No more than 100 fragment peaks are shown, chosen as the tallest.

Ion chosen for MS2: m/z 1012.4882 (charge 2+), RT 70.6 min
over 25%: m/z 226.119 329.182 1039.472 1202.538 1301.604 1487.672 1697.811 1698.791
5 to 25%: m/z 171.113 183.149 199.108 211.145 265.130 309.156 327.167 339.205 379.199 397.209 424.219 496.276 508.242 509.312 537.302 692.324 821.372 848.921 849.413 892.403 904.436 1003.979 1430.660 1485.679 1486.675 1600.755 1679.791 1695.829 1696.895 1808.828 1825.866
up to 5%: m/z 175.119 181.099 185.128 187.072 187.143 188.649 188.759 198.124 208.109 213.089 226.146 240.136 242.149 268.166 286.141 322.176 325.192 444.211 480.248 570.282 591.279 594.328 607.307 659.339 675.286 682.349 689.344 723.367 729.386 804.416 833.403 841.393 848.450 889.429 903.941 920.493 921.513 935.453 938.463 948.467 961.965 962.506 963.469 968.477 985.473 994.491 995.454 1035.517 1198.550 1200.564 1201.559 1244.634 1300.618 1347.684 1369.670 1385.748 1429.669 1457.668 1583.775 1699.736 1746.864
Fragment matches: y1 +R[Label:13C(6)15N(4)] at 185.128; y2 +G at 242.149; y3 +S at 329.182; y4 +D at 444.211; y5 +F at 591.279; y6 +T at 692.324; y7 +E at 821.372; y8 +A at 892.403; y9 +F at 1039.472; y10 +Y at 1202.538; y11 +V at 1301.604; y12 +E at 1430.660; y13 +G at 1487.672; y14 +I at 1600.755; y15 +P at 1697.811; y15^2+ at 849.413; y16 +Q at 1825.866; y17^2+ +P at 961.965; b2 +TP at 199.108; b3 +Q at 327.167; b4 +P at 424.219; b5 +I at 537.302; b6 +G at 594.328; b7 +E at 723.367; y15-H2O at 1679.791; y16-NH3 at 1808.828; y16-H2O^2+ at 904.436; b2-H2O at 181.099; b3-H2O at 309.156; b9-NH3 at 968.477; a2 at 171.113; a5 at 509.312; parent-NH3^2+ at 1003.979; PI-CO internal at 183.149; GE internal at 187.072; PQ-CO internal at 198.124; PI internal at 211.145; PQ internal at 226.119; PIG internal at 268.166; GEV internal at 286.141; QPI internal at 339.205; PIGE internal at 397.209; PIGEV internal at 496.276; PIGEVY internal at 659.339
Possible identities: {"TPQPIGEVYFAETFDSGR[Label:13C(6)15N(4)]": "near certain"}
Mods: a heavy SILAC label on R18
Elemental formula: C85[13C]6H132N18[15N]4O30
Calculated monoisotopic mass: 2022.9562 Da
Mass error: +2.8 ppm
Bonds covered: 17 of 17
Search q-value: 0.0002
From protein: Calmegin (CLGN, O14967)
Taxon: Homo sapiens
Measured neutral mass: 2022.962 Da
Stretches of unproven order: none

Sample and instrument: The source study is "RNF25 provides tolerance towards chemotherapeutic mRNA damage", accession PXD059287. The sample was prepared from Homo sapiens. The study asks how cells tolerate RNA damage caused by the chemotherapeutic nucleoside analogue azacytidine, and identifies RNF25 as a resistance factor and GCN1/GCN2 as mediators of the integrated stress response. Triple-SILAC-labelled HAP1 cells of different genotypes (control AAVS, RNF25, GCN1 or GCN2 knockout) were treated with cytidine or azacytidine for 4 hours. Labels were pooled, and ubiquitylome (diGly) and phosphoproteome enrichments were analysed. Conditions of this sample: strain: HAP1; material: cells; dose: 5 µM; time: 4 hours; extract: diGly (ubiquitin remnant) peptide enrichment. The proteins were cleaved with trypsin. Run on Q Exactive Plus, fragmented with HCD.